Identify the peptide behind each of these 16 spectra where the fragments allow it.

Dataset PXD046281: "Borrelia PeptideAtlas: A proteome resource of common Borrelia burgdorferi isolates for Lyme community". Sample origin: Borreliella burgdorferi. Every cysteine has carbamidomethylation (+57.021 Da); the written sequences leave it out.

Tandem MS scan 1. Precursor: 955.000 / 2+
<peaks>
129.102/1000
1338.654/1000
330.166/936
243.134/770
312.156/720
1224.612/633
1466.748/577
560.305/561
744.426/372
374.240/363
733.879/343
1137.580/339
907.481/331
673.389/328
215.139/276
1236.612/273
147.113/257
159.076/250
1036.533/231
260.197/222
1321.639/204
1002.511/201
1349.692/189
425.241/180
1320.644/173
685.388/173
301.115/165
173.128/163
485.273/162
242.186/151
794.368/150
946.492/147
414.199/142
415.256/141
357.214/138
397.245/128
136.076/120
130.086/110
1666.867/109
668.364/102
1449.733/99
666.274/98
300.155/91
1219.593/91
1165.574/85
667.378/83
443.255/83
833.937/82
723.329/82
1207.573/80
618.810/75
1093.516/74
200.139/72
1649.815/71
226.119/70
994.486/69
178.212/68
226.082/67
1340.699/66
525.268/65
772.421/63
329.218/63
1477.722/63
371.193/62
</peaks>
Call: no confident match

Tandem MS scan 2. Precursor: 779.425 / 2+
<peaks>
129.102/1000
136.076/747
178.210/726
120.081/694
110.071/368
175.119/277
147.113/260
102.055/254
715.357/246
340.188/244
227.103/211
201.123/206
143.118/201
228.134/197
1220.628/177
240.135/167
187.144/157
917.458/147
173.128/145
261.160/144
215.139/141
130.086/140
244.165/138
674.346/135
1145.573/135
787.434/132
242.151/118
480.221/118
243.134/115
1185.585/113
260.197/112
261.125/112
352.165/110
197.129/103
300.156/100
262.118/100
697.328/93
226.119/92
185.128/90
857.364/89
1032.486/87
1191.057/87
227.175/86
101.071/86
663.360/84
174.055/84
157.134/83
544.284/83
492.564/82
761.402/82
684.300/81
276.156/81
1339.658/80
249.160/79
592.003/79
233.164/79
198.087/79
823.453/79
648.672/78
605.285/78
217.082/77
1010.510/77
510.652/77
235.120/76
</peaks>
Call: unidentified

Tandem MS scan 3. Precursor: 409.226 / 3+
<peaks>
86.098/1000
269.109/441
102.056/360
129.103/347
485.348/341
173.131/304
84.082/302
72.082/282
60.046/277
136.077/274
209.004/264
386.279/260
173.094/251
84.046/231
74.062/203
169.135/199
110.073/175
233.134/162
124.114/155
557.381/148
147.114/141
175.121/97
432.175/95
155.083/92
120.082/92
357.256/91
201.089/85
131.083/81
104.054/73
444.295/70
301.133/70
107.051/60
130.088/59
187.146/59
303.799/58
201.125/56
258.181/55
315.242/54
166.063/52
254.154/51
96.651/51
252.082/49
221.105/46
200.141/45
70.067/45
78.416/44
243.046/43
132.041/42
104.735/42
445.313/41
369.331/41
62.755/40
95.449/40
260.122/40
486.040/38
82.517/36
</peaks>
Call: not identified

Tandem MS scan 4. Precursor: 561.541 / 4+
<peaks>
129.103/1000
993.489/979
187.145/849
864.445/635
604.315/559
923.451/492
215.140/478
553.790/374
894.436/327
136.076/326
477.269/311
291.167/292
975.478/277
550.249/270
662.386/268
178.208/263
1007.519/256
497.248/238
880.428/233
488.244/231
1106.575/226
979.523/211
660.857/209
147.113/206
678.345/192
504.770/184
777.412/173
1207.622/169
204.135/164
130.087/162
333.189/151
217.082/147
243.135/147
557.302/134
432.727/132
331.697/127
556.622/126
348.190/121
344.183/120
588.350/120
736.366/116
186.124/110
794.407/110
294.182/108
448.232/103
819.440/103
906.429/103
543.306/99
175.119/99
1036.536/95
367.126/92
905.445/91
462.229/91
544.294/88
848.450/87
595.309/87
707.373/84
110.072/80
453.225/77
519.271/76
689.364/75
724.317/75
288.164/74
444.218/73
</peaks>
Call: not identified

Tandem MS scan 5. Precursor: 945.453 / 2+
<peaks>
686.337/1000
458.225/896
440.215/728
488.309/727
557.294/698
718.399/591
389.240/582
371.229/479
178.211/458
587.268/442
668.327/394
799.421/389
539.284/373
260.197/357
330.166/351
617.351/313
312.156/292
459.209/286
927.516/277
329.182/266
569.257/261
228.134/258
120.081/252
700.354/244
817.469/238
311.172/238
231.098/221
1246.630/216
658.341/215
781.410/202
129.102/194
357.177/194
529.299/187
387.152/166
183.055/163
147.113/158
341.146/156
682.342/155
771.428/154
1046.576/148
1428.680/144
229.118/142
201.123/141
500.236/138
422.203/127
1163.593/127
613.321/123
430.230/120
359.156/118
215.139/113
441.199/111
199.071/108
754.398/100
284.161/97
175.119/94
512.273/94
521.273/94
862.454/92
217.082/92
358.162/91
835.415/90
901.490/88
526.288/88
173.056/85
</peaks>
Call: unknown

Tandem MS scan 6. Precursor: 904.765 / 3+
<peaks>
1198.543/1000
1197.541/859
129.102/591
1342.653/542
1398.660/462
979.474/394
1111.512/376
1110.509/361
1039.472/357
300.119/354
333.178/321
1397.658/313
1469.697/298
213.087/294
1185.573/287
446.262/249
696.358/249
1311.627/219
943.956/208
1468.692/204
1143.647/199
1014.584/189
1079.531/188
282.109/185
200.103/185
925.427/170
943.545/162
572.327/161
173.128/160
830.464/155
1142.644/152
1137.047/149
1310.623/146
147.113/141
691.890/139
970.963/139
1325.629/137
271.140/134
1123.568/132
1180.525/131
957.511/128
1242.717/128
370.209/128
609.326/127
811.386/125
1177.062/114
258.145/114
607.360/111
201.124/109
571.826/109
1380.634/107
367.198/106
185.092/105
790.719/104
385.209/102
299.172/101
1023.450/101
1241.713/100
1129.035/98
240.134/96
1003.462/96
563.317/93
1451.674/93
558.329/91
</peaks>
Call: unidentified

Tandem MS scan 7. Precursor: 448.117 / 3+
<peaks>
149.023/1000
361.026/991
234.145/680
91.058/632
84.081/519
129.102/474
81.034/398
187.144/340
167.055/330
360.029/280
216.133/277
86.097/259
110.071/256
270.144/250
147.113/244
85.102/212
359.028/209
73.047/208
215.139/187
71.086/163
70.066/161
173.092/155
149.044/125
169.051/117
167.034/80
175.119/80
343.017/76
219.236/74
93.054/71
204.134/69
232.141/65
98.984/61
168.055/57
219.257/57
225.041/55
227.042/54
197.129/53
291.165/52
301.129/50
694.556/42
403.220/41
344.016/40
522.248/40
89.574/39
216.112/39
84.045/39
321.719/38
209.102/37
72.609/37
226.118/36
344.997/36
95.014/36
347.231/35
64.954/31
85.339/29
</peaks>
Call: no confident match

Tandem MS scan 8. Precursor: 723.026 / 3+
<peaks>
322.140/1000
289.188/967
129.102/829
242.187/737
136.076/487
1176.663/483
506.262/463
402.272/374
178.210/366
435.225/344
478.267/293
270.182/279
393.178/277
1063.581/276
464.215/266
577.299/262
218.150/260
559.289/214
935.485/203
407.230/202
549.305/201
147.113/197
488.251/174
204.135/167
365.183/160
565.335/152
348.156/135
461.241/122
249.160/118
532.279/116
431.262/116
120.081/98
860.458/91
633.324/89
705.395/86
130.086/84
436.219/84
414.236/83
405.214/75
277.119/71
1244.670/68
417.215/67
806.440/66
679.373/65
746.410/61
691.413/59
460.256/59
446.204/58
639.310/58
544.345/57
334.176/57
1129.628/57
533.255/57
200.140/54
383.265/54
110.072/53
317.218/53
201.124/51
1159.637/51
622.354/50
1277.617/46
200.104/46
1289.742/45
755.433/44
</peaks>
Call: not identified

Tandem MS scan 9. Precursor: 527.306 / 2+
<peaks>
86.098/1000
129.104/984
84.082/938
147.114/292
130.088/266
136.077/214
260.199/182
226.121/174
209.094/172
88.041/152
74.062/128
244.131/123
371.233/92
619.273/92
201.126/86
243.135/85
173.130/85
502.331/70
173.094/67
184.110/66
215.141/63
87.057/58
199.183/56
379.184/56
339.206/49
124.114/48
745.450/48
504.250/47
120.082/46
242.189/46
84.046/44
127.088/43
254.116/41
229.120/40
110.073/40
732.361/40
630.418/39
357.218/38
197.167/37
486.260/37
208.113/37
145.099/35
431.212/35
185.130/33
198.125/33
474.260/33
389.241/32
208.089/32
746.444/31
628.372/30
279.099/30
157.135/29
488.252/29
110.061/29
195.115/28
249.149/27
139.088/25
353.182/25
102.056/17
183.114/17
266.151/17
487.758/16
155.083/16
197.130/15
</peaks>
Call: KIT(ph)KIEIK as its M+1 isotope
Match confidence: confident, 99%
Alternatives: none in contention
Chemical formula: C45H86N11O15P
Assigned peaks: 84.046 imm E-H2O | 84.082 imm K-NH3 | 86.098 imm L/I | 102.056 imm E | 129.104 y1-H2O | 130.088 y1-NH3 | 147.114 y1 | 242.189 b2 | 260.199 y2 | 371.233 y3-H2O | 389.241 y3 | 502.331 y4 | 630.418 y5

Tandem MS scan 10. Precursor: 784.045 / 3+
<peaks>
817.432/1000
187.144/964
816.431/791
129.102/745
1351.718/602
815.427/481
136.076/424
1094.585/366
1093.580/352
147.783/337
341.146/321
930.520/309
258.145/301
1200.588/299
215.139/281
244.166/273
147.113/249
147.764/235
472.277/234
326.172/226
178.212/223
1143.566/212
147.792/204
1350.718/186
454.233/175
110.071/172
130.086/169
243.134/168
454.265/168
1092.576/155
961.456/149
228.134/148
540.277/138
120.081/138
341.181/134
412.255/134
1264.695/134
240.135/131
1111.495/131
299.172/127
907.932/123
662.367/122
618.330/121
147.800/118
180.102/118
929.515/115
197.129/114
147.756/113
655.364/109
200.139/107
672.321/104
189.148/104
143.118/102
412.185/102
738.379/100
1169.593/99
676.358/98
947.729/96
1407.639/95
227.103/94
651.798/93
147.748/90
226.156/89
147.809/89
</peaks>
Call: no confident match

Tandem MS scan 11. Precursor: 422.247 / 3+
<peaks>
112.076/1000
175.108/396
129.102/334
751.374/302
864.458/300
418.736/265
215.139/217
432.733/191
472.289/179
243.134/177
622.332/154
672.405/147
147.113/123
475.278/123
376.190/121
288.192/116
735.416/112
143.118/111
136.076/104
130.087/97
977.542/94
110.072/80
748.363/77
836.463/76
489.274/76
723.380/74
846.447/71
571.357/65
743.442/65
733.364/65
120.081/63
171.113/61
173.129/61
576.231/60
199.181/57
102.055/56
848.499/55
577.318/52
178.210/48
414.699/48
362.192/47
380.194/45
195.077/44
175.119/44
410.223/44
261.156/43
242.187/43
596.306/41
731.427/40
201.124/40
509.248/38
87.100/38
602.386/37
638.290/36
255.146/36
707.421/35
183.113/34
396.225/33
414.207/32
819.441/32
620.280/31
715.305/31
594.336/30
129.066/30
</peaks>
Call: IKTLT(ph)NILLR
Match confidence: tentative, 50%
Alternatives: IKT(ph)LTNILLR - tentative, 40%
Same sequence; the site is what is uncertain.
Assigned peaks (top candidate): 175.119 y1 | 242.187 b2 | 376.190 b6^2 | 432.733 b7^2 | 489.274 b8^2 | 723.380 a6 | 733.364 b6-H2O | 751.374 b6 | 836.463 a7 | 846.447 b7-H2O | 864.458 b7 | 977.542 b8

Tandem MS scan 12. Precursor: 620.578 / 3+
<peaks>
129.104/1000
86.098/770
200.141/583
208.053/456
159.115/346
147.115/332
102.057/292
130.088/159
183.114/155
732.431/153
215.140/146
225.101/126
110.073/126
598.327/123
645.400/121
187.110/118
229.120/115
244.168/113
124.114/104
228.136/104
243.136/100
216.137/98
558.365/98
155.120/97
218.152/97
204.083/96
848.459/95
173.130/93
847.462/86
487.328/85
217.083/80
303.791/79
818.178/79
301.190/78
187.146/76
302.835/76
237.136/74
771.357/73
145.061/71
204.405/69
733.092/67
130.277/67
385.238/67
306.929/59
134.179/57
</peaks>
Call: none found

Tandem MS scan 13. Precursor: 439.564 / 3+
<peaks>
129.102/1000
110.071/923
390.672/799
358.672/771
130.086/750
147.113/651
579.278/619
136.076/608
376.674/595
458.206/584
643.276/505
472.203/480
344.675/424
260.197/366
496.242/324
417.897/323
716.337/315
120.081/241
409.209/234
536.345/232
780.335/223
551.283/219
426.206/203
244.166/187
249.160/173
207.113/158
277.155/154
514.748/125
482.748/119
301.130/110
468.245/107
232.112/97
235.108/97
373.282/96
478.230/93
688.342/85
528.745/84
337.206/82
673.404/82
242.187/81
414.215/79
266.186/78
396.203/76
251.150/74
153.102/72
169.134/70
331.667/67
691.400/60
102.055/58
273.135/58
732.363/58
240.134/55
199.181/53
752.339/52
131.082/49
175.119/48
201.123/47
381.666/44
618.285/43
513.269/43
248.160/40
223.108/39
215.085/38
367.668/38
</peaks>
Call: KLN(deam)T(ph)KN(deam)YLIK
Match confidence: doubtful, 35%
Alternatives: KLN(deam)TKN(deam)Y(ph)LIK - doubtful, 30%; KLNT(ph)KN(deam)YLIK as its M+1 isotope - doubtful, 20%; KLN(deam)T(ph)KNYLIK as its M+1 isotope - doubtful, 15%
Assigned peaks (top candidate): 129.102 y1-H2O | 130.086 y1-NH3 | 136.076 imm Y | 147.113 y1 | 242.187 b2 | 260.197 y2 | 373.282 y3 | 536.345 y4

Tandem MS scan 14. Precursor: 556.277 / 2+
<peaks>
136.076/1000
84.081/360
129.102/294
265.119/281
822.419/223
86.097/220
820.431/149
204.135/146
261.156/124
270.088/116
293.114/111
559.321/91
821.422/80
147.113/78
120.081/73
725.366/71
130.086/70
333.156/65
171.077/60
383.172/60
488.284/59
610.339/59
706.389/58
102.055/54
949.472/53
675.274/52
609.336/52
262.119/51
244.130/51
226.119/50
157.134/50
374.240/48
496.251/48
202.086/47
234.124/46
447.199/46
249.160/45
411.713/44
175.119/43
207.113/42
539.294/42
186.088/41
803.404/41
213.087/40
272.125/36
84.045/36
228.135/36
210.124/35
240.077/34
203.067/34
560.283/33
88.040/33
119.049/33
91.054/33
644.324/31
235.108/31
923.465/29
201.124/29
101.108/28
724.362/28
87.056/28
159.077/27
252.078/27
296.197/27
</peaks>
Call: unidentified

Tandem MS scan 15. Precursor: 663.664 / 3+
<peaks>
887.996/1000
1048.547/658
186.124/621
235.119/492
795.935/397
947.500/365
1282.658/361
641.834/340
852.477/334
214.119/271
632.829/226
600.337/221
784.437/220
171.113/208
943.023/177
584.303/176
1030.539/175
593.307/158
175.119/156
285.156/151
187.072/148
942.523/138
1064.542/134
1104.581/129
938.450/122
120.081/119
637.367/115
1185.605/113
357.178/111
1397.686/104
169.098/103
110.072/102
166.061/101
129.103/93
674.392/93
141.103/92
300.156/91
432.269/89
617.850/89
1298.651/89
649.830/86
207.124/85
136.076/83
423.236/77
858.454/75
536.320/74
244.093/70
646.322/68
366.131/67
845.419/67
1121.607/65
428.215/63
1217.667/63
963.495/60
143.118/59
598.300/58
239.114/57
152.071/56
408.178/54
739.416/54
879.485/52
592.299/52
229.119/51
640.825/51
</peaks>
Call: none found

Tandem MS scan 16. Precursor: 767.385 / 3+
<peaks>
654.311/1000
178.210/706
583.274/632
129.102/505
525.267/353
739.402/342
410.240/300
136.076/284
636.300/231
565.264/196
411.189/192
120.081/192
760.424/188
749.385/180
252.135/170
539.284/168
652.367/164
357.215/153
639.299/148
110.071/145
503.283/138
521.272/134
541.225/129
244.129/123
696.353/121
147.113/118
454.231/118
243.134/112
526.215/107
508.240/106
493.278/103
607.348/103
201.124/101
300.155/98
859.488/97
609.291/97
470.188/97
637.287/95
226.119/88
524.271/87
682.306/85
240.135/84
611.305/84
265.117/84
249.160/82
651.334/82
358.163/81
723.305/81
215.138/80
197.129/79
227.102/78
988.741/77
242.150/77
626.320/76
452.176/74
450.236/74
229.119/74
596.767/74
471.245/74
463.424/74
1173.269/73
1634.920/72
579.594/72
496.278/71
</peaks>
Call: no peptide assigned